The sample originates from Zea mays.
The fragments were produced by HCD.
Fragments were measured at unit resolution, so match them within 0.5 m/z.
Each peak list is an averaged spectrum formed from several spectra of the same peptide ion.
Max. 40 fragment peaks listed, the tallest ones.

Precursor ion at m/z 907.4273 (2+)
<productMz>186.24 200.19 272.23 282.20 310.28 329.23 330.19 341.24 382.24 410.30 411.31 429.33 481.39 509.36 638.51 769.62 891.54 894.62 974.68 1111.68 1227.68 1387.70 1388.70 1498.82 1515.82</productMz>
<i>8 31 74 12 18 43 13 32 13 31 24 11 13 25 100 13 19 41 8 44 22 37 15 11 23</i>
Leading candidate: WIQC(+57.02)DGC(+57.02)GAQPIVGPR (prob. 90%)
Modified residues: carbamidomethylation on C4 and carbamidomethylation on C7
Intensity explained: 51%
Backbone bonds with an ion: 4 of 15
Residues whose order the peaks leave open: W1-D5, G6-C7, G8-Q10, P11-V13, G14-R16
Identified fragments:
m/z 329.23: y3
m/z 638.51: y6
m/z 894.62: y9
m/z 1111.68: y11
m/z 282.20: b2-H2O
m/z 272.23: y2 or a2
m/z 410.30: b3-H2O or y4-H2O